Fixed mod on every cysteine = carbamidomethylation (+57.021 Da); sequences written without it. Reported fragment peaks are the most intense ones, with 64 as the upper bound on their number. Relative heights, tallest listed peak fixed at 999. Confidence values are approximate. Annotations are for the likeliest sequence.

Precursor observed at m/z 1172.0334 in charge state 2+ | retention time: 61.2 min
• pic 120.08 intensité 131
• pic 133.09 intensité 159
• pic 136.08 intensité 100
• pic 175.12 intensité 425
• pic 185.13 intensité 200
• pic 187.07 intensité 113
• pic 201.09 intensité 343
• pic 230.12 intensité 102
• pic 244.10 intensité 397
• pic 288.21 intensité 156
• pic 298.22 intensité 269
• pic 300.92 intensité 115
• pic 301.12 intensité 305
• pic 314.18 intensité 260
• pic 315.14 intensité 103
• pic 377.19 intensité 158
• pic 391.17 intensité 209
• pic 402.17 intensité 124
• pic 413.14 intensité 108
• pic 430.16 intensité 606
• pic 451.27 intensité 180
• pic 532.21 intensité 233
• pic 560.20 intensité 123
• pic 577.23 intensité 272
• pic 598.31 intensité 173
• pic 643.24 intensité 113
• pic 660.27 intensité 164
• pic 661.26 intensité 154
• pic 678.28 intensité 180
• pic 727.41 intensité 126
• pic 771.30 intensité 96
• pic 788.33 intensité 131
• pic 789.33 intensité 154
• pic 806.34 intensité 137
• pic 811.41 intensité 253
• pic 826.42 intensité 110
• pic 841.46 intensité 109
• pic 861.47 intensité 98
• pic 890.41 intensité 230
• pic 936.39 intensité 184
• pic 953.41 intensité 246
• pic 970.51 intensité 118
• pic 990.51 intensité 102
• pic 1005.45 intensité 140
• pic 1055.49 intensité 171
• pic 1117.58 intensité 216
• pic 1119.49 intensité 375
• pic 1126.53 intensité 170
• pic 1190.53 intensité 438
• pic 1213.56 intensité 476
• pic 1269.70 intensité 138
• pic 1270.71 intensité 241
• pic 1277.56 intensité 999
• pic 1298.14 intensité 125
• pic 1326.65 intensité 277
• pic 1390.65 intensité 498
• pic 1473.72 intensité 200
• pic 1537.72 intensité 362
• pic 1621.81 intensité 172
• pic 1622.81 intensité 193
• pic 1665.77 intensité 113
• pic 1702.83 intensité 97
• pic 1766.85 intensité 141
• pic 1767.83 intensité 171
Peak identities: y(1) +R (175.12) | y(2) +I (288.21) | y(3) +Y (451.27) | y(4) +M(ox) (598.31) | y(6) +YE (890.41) | y(7) +D (1005.45) | y(8) +N (1119.49) | y(9) +A (1190.53) | y(10) +S (1277.56) | y(11) +L (1390.65) | y(12) +F (1537.72) | y(13) +Q (1665.77) | b(2) +DA (187.07) | b(3) +N (301.12) | b(4) +E (430.16) | b(5) +F (577.23) | b(6) +T (678.28) | b(7) +Q (806.34) | b(8) +F (953.41) | y(6)-CH4SO (826.42) | y(8)-CH4SO (1055.49) | y(9)-CH4SO (1126.53) | y(10)-CH4SO (1213.56) | y(11)-CH4SO (1326.65) | y(12)-CH4SO (1473.72) | y(14)-CH4SO (1702.83) | b(4)-NH3 (413.14) | b(5)-NH3 (560.20) | b(6)-H2O (660.27) | b(6)-NH3 (661.26) | b(7)-H2O (788.33) | b(8)-NH3 (936.39) | a(4) (402.17) | int(TQ) (230.12) | int(NE) (244.10) | int(ANE) (315.14) | int(FTQ) (377.19) | int(NEF) (391.17) | F immonium (120.08) | Y immonium (136.08)
Possible identities: {"DANEFTQFLSANDYEM(ox)YIR": "99%"}
Precursor error: +15.4 ppm
Matched intensity: 70%
Cleavages seen: 16 of 18
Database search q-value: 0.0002
Neutral mass: 2342.052 Da
Residues the ladder does not order: D1-A2, Y14-E15

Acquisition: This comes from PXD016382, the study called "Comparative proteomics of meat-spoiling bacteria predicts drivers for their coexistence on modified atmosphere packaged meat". Conditions of this sample: material: bacterial cells; medium: meat simulation medium; time: exponential growth phase. The proteins were cleaved with trypsin. Which instrument and fragmentation? Q Exactive HF-X and HCD.